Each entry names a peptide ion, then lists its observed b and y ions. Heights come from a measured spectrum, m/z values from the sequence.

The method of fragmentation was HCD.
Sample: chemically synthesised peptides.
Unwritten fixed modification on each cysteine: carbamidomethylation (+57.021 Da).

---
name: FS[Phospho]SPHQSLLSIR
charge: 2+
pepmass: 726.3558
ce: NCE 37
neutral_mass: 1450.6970
peak_list:
  175.119: 150  # y1
  288.203: 30  # y2
  375.235: 90  # y3
  477.280: 260  # y8²⁺
  488.319: 80  # y4
  525.806: 190  # y9²⁺
  601.403: 80  # y5
  688.435: 410  # y6
  816.494: 1000  # y7
  953.553: 190  # y8
  1050.605: 190  # y9

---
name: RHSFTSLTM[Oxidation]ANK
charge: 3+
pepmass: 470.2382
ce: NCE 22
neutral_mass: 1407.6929
peak_list:
  147.113: 77  # y1
  191.103: 38  # b3²⁺
  261.156: 38  # y2
  264.638: 346  # b4²⁺
  290.642: 154  # y5²⁺
  294.167: 77  # b2
  315.161: 577  # b5²⁺
  332.193: 77  # y3
  347.184: 154  # y6²⁺
  358.677: 346  # b6²⁺
  381.199: 154  # b3
  390.700: 115  # y7²⁺
  415.219: 192  # b7²⁺
  441.223: 154  # y8²⁺
  465.743: 154  # b8²⁺
  479.228: 231  # y4
  528.268: 308  # b4
  539.261: 77  # b9²⁺
  574.779: 77  # b10²⁺
  580.276: 1000  # y5
  629.315: 192  # b5
  631.801: 38  # b11²⁺
  693.360: 308  # y6
  716.347: 308  # b6
  780.392: 500  # y7
  829.432: 77  # b7
  881.440: 231  # y8

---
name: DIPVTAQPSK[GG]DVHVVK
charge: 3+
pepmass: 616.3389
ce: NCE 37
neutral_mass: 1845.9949
peak_list:
  147.113: 420  # y1
  173.128: 80  # y3²⁺
  229.118: 200  # b2
  241.658: 20  # y4²⁺
  246.181: 460  # y2
  326.171: 20  # b3
  345.250: 250  # y3
  425.239: 60  # b4
  469.775: 40  # y7²⁺
  482.309: 400  # y4
  513.291: 50  # y8²⁺
  561.817: 780  # y9²⁺
  581.377: 270  # y5
  625.846: 20  # y10²⁺
  661.365: 40  # y11²⁺
  696.404: 260  # y6
  711.889: 70  # y12²⁺
  809.949: 20  # y14²⁺
  938.542: 140  # y7
  1025.574: 180  # y8
  1122.627: 1000  # y9
  1250.685: 40  # y10
  1321.722: 60  # y11
  1422.770: 50  # y12

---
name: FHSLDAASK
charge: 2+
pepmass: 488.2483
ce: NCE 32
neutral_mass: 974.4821
peak_list:
  147.113: 160  # y1
  234.145: 290  # y2
  285.135: 1000  # b2
  305.182: 110  # y3
  372.167: 90  # b3
  376.219: 220  # y4
  414.714: 790  # y8²⁺
  491.246: 90  # y5
  600.278: 50  # b5
  604.330: 120  # y6
  671.315: 60  # b6
  691.362: 930  # y7
  742.352: 50  # b7
  828.421: 40  # y8
  829.384: 20  # b8

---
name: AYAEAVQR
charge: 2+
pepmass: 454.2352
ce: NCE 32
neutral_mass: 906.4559
peak_list:
  175.119: 90  # y1
  235.108: 270  # b2
  303.178: 50  # y2
  306.145: 40  # b3
  402.246: 90  # y3
  435.187: 10  # b4
  473.283: 310  # y4
  602.326: 350  # y5
  673.363: 1000  # y6
  836.426: 50  # y7